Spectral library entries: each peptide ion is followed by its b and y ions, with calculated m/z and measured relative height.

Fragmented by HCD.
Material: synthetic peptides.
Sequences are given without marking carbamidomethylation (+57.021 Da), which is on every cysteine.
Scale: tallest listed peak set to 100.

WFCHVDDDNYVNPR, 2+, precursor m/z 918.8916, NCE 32
m/z: 175.119; Int: 10 y1
m/z: 272.172; Int: 44 y2
m/z: 334.155; Int: 31 b2
m/z: 386.215; Int: 28 y3
m/z: 485.283; Int: 14 y4
m/z: 494.186; Int: 27 b3
m/z: 595.222; Int: 1 b9++
m/z: 631.245; Int: 18 b4
m/z: 648.346; Int: 10 y5
m/z: 672.302; Int: 41 y11++
m/z: 730.313; Int: 15 b5
m/z: 752.318; Int: 36 y12++
m/z: 762.389; Int: 49 y6
m/z: 825.852; Int: 13 y13++
m/z: 845.340; Int: 5 b6
m/z: 877.416; Int: 35 y7
m/z: 960.367; Int: 4 b7
m/z: 992.443; Int: 31 y8
m/z: 1075.394; Int: 4 b8
m/z: 1107.470; Int: 100 y9
m/z: 1206.539; Int: 65 y10
m/z: 1343.597; Int: 33 y11
m/z: 1352.500; Int: 4 b10
m/z: 1451.568; Int: 2 b11
m/z: 1503.628; Int: 13 y12
m/z: 1565.611; Int: 3 b12
m/z: 1650.697; Int: 1 y13

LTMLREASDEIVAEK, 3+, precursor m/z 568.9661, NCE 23
m/z: 147.113; Int: 3 y1
m/z: 215.139; Int: 20 b2
m/z: 276.155; Int: 1 y2
m/z: 347.193; Int: 3 y3
m/z: 402.211; Int: 1 y7++
m/z: 408.226; Int: 2 b7++
m/z: 446.261; Int: 6 y4
m/z: 509.255; Int: 2 b9++
m/z: 559.345; Int: 5 y5
m/z: 573.777; Int: 4 b10++
m/z: 623.817; Int: 6 y11++
m/z: 630.319; Int: 1 b11++
m/z: 680.359; Int: 18 y12++
m/z: 688.388; Int: 4 y6
m/z: 745.880; Int: 100 y13++
m/z: 796.403; Int: 56 y14++
m/z: 803.415; Int: 4 y7
m/z: 815.444; Int: 1 b7
m/z: 890.447; Int: 5 y8
m/z: 1017.503; Int: 1 b9
m/z: 1146.546; Int: 3 b10

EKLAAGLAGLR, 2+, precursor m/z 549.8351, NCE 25
m/z: 175.119; Int: 6 y1
m/z: 258.145; Int: 25 b2
m/z: 288.203; Int: 1 y2
m/z: 329.206; Int: 1 y7++
m/z: 345.224; Int: 13 y3
m/z: 371.229; Int: 51 b3
m/z: 416.262; Int: 20 y4
m/z: 421.266; Int: 2 y9++
m/z: 442.266; Int: 22 b4
m/z: 485.314; Int: 26 y10++
m/z: 513.303; Int: 16 b5
m/z: 529.346; Int: 10 y5
m/z: 570.325; Int: 3 b6
m/z: 586.367; Int: 82 y6
m/z: 657.404; Int: 75 y7
m/z: 683.409; Int: 4 b7
m/z: 728.441; Int: 96 y8
m/z: 754.446; Int: 3 b8
m/z: 811.467; Int: 1 b9
m/z: 841.525; Int: 100 y9
m/z: 924.551; Int: 2 b10

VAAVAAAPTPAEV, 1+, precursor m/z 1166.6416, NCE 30
m/z: 171.113; Int: 3 b2
m/z: 242.150; Int: 15 b3
m/z: 247.129; Int: 6 y2
m/z: 318.166; Int: 3 y3
m/z: 341.218; Int: 6 b4
m/z: 412.255; Int: 13 b5
m/z: 415.219; Int: 100 y4
m/z: 483.293; Int: 31 b6
m/z: 516.266; Int: 7 y5
m/z: 554.330; Int: 18 b7
m/z: 613.319; Int: 62 y6
m/z: 651.382; Int: 1 b8
m/z: 684.356; Int: 21 y7
m/z: 752.430; Int: 2 b9
m/z: 755.393; Int: 2 y8

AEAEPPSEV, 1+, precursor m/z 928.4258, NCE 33
m/z: 201.087; Int: 7 b2
m/z: 247.129; Int: 1 y2
m/z: 272.124; Int: 3 b3
m/z: 334.161; Int: 2 y3
m/z: 401.167; Int: 1 b4
m/z: 431.214; Int: 16 y4
m/z: 498.219; Int: 1 b5
m/z: 528.266; Int: 100 y5
m/z: 595.272; Int: 1 b6
m/z: 682.304; Int: 1 b7
m/z: 811.347; Int: 2 b8

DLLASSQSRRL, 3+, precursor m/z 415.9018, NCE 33
m/z: 132.102; Int: 6 y1
m/z: 229.118; Int: 20 b2
m/z: 266.172; Int: 1 y4++
m/z: 288.203; Int: 1 y2
m/z: 330.201; Int: 1 y5++
m/z: 342.202; Int: 2 b3
m/z: 373.717; Int: 3 y6++
m/z: 413.239; Int: 1 b4
m/z: 417.233; Int: 22 y7++
m/z: 452.752; Int: 100 y8++
m/z: 509.294; Int: 83 y9++
m/z: 565.836; Int: 1 y10++
m/z: 659.395; Int: 1 y5
m/z: 746.427; Int: 1 y6
m/z: 833.459; Int: 1 y7

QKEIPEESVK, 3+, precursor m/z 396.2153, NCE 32
m/z: 147.113; Int: 100 y1
m/z: 246.181; Int: 19 y2
m/z: 257.161; Int: 9 b2
m/z: 298.674; Int: 3 b5++
m/z: 333.213; Int: 34 y3
m/z: 344.679; Int: 46 y6++
m/z: 386.203; Int: 49 b3
m/z: 462.256; Int: 48 y4
m/z: 499.287; Int: 12 b4
m/z: 520.767; Int: 4 b9++
m/z: 529.790; Int: 6 y9++
m/z: 591.298; Int: 55 y5
m/z: 688.351; Int: 60 y6

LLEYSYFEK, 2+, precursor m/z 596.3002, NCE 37
m/z: 147.113; Int: 100 y1
m/z: 227.175; Int: 53 b2
m/z: 276.155; Int: 32 y2
m/z: 423.224; Int: 79 y3
m/z: 586.287; Int: 22 y4
m/z: 673.319; Int: 42 y5
m/z: 836.383; Int: 36 y6
m/z: 965.425; Int: 54 y7
m/z: 1078.509; Int: 14 y8

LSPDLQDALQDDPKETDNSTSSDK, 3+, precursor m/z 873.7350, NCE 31
m/z: 147.113; Int: 7 y1
m/z: 201.123; Int: 20 b2
m/z: 298.176; Int: 2 b3
m/z: 349.172; Int: 5 y3
m/z: 436.204; Int: 7 y4
m/z: 537.251; Int: 3 y5
m/z: 606.273; Int: 6 y11++
m/z: 624.284; Int: 5 y6
m/z: 654.799; Int: 100 y12++
m/z: 712.313; Int: 5 y13++
m/z: 738.326; Int: 10 y7
m/z: 769.826; Int: 4 y14++
m/z: 833.856; Int: 5 y15++
m/z: 890.398; Int: 19 y16++
m/z: 925.916; Int: 22 y17++
m/z: 954.401; Int: 13 y9
m/z: 983.430; Int: 42 y18++
m/z: 1047.459; Int: 22 y19++
m/z: 1083.444; Int: 16 y10
m/z: 1104.001; Int: 22 y20++
m/z: 1161.514; Int: 22 y21++
m/z: 1210.041; Int: 43 y22++
m/z: 1308.591; Int: 39 y12
m/z: 1423.618; Int: 6 y13
m/z: 1538.645; Int: 6 y14

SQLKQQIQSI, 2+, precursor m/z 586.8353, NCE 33
m/z: 132.102; Int: 28 y1
m/z: 216.098; Int: 100 b2
m/z: 219.134; Int: 69 y2
m/z: 329.182; Int: 61 b3
m/z: 347.193; Int: 8 y3
m/z: 357.201; Int: 12 b6++
m/z: 413.743; Int: 5 b7++
m/z: 457.277; Int: 5 b4
m/z: 521.288; Int: 5 b9++
m/z: 585.336; Int: 22 b5
m/z: 713.394; Int: 69 b6
m/z: 826.478; Int: 48 b7
m/z: 844.489; Int: 14 y7
m/z: 954.537; Int: 9 b8
m/z: 957.573; Int: 13 y8

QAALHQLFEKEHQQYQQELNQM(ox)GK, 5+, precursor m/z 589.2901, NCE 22
m/z: 136.074; Int: 6 Imm-Y
m/z: 147.113; Int: 4 y1
m/z: 204.134; Int: 4 y2
m/z: 240.118; Int: 3 y4++
m/z: 297.139; Int: 5 y5++
m/z: 351.170; Int: 4 y3
m/z: 353.681; Int: 10 y6++
m/z: 479.228; Int: 15 y4
m/z: 482.232; Int: 3 y8++
m/z: 519.772; Int: 4 b9++
m/z: 521.283; Int: 3 b5
m/z: 593.271; Int: 100 y5
m/z: 617.976; Int: 16 b15+++
m/z: 660.662; Int: 26 b16+++
m/z: 703.348; Int: 18 b17+++
m/z: 706.355; Int: 45 y6
m/z: 746.363; Int: 40 b18+++
m/z: 835.398; Int: 11 y7